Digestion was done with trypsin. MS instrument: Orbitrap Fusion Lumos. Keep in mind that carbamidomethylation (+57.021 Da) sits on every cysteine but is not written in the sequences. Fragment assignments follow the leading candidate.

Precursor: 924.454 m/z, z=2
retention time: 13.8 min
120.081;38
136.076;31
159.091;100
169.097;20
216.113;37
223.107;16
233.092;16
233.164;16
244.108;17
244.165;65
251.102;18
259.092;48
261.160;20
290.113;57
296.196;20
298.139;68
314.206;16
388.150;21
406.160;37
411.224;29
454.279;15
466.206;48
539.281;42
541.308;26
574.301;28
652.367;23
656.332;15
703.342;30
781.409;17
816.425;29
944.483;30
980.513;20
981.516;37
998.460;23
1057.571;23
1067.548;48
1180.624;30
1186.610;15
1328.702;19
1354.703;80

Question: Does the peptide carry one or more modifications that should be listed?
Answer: No, there is none to report.

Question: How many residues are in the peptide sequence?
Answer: Its length is 16 residues.

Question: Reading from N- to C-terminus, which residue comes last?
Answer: Lysine [K].

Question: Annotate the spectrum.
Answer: 244.17 y2 +PK, 574.30 y5 +GCI, 703.34 y6 +E, 816.43 y7 +I, 944.48 y8 +Q, 1057.57 y9 +I, 1186.61 y10 +E, 1354.70 y12 +PA, 251.10 b2 +YS, 233.09 b2-H2O, 290.11 b3-H2O, 223.11 a2, 169.10 internal-PA, 216.11 internal-GW-CO, 244.11 internal-GW, 298.14 internal-PAE, 411.22 internal-PAEI, 539.28 internal-PAEIQ, 652.37 internal-PAEIQI, 136.08 imm(Y), 159.09 imm(W)

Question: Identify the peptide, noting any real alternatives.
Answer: YSGWPAEIQIEGCIPK (prob. 0.99)

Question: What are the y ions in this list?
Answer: y2, y5, y6, y7, y8, y9, y10 and y12.